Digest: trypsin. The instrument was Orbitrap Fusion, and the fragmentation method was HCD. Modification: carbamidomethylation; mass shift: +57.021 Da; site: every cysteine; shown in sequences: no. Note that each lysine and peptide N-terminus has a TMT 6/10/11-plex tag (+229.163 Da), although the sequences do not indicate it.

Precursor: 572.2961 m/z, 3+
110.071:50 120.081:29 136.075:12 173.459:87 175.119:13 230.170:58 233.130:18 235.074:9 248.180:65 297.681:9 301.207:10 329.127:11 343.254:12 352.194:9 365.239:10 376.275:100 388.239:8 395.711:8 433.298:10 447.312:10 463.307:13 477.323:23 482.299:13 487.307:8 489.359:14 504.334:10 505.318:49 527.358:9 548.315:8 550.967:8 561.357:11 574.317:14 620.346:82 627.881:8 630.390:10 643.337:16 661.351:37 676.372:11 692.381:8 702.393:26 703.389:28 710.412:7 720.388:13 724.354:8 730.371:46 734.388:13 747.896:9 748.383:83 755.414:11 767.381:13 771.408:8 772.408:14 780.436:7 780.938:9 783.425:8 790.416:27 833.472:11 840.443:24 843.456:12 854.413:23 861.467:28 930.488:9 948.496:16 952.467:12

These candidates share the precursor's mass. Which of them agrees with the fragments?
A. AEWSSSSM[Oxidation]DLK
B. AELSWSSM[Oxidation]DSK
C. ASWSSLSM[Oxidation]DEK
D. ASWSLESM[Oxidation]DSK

Answer: C, ASWSSLSM[Oxidation]DEK. b and y ions with a match: 3 for A, 3 for B, 12 for C and 6 for D.

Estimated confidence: 99%
Fragment annotation:
intact tag: 230.170
internal SM[Oxidation]: 235.074
b(1): 301.207
y(1): 376.275
b(2): 388.239
y(2)-18: 487.307
y(2): 505.318
b(3): 574.317
y(3): 620.346
b(4)-18: 643.337
b(4): 661.351
a(5): 720.388
b(5)-18: 730.371
b(5): 748.383
y(4): 767.381
y(5)-64: 790.416
a(6): 833.472
b(6)-18: 843.456
y(5): 854.413
b(6): 861.467
b(7)-18: 930.488
b(7): 948.496